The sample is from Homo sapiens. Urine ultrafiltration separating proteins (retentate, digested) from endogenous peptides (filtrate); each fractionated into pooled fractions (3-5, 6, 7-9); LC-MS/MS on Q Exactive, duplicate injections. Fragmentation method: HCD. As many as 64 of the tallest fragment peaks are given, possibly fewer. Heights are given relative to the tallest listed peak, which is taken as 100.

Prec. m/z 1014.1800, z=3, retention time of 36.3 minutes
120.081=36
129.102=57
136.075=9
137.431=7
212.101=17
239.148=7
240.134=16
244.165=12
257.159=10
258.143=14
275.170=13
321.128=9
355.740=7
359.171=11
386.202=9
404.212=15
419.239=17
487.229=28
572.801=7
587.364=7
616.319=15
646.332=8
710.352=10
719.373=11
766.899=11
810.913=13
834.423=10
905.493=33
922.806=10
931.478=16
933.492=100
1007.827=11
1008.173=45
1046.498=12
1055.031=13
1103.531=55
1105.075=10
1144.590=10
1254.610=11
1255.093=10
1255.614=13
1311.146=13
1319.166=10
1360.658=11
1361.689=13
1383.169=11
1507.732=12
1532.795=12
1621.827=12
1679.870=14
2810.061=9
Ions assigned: 933.492 = b9, 129.102 = y1-H2O, 1103.531 = y10, 1008.173 = precursor-NH3^3, 120.081 = imm. F, 905.493 = a9, 487.229 = internal PNFQ, 419.239 = b3, 212.101 = internal PN, 931.478 = y8, 616.319 = y11^2, 404.212 = y3, 258.143 = y2-NH3, 1679.870 = b15, 275.170 = y2, 810.913 = y14^2, 1311.146 = y24^2, 1055.031 = b19^2, 1046.498 = y9, 1507.732 = y13, 1532.795 = b14, 1383.169 = b25^2, 766.899 = b14^2, 1360.658 = y12, 359.171 = internal PNF, 1254.610 = b23^2, 1007.827 = precursor-H2O^3, 834.423 = b8, 257.159 = y2-H2O, 1144.590 = b11, 710.352 = b13^2, 136.075 = imm. Y, 386.202 = y3-H2O, 646.332 = b12^2, 572.801 = b11^2
Leading candidate: YVRPGGGFVPNFQLFEKGDVNGEKEQK via the M+1 peak - highly likely, 90%
Intensity explained: 81%; Cleavages seen: 15 of 26; From protein: Glutathione peroxidase 3 (GPX3, P22352); Position in protein: 121-147; Protein's organism: Homo sapiens